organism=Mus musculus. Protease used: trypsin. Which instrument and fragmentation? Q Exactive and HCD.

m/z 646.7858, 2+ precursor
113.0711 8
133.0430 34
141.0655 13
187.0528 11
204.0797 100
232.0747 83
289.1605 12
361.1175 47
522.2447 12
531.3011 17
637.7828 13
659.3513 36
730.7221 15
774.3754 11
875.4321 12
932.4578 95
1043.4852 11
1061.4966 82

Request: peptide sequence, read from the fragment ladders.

Charge 2+ and m/z 646.7858 put the neutral mass of the precursor at 1291.557 Da.

Starting from water plus a proton (19.018), the y series reads from the C-terminus:
y2 289.1605: +270.1427 = a gap that may be N + R (this step gives no order)
y(n) 531.3011: +242.1406 = a gap that may be E + L/I, or K + N (this step gives no order)
y(n) 659.3513: +128.0502 = Q
y(n) 774.3754: +115.0241 = D
y(n) 875.4321: +101.0567 = T
y(n) 932.4578: +57.0257 = G
y(n) 1061.4966: +129.0388 = E
From the end of the y ladder to the whole peptide (MH+): 231.07 = a gap that may be A + C(+57.02) (this step gives no order)

Take a proton (1.007) as the start and read the b series from the N-terminus:
b2 232.0747: +231.0674 = a gap that may be A + C(+57.02) (this step gives no order)
b3 361.1175: +129.0428 = E

These singly charged ions give only part of the sequence: <gap 231.0674>EGTDQ<gap 242.1406><gap 270.1427>.

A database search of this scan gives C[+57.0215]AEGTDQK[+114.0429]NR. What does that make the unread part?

231.0674: C[+57.0215]A, 231.068 by calculation
242.1406: K[+114.0429], 242.138 by calculation
270.1427: NR, 270.144 by calculation
Peptide mass: 1291.558 Da (calculated).

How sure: 99%
Peak annotations:
289.1605  y2+
531.3011  y3+
659.3513  y4+
774.3754  y5+
875.4321  y6+
932.4578  y7+
1061.4966  y8+
232.0747  b2+
361.1175  b3+
1043.4852  y8-H2O+
522.2447  y8-H2O++
133.0430  a1+
204.0797  a2+
637.7828  precursor-H2O++